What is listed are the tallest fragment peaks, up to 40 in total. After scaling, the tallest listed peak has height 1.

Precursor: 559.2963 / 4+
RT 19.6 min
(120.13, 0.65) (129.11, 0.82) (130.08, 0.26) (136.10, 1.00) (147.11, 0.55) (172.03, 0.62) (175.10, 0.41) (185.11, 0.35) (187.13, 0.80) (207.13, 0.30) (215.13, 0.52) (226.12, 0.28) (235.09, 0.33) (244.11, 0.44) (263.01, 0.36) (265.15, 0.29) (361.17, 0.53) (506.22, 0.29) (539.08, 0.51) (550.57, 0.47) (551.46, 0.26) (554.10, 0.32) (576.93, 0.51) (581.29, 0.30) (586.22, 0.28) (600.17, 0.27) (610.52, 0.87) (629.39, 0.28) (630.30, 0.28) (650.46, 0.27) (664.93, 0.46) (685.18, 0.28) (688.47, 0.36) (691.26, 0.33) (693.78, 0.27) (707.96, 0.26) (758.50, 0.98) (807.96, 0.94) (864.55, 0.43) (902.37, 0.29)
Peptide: GNAYTLVTDKDKEFAGHLVR
Estimated confidence: very high, 99%
Could also be: none found
Molecular formula: C99H156N28O31 | Theoretical neutral mass: 2233.1491 Da | Mass error: +3.1 ppm | Share of listed intensity explained: 55% | Cleavages seen: 11 of 19 | Protein match: ATP-dependent RNA helicase DDX42 (DmRH27, Q9VTC1) | Residues: 612-631 | Species: Drosophila melanogaster
Fragment assignments:
(120.13, 0.65)(immonium F) (129.11, 0.82)(none) (130.08, 0.26)(none) (136.10, 1.00)(immonium Y) (147.11, 0.55)(none) (172.03, 0.62)(b2) (175.10, 0.41)(y1) (185.11, 0.35)(none) (187.13, 0.80)(none) (207.13, 0.30)(none) (215.13, 0.52)(a3) (226.12, 0.28)(b3-NH3) (235.09, 0.33)(none) (244.11, 0.44)(none) (263.01, 0.36)(none) (265.15, 0.29)(none) (361.17, 0.53)(none) (506.22, 0.29)(y4-H2O or y13^3) (539.08, 0.51)(y14^3) (550.57, 0.47)(none) (551.46, 0.26)(none) (554.10, 0.32)(none) (576.93, 0.51)(y15^3) (581.29, 0.30)(y5) (586.22, 0.28)(y10^2) (600.17, 0.27)(none) (610.52, 0.87)(y16^3) (629.39, 0.28)(none) (630.30, 0.28)(none) (650.46, 0.27)(y11^2) (664.93, 0.46)(y17^3) (685.18, 0.28)(none) (688.47, 0.36)(y18^3) (691.26, 0.33)(none) (693.78, 0.27)(none) (707.96, 0.26)(y12^2) (758.50, 0.98)(y13^2) (807.96, 0.94)(y14^2) (864.55, 0.43)(y15^2) (902.37, 0.29)(none)

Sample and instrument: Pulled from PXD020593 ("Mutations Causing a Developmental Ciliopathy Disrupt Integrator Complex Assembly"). The study covers Drosophila melanogaster and Homo sapiens. Proteins were cut into peptides with trypsin. Acquisition was done on Orbitrap Fusion. Fragment masses are of low resolution, good to about 0.5 m/z.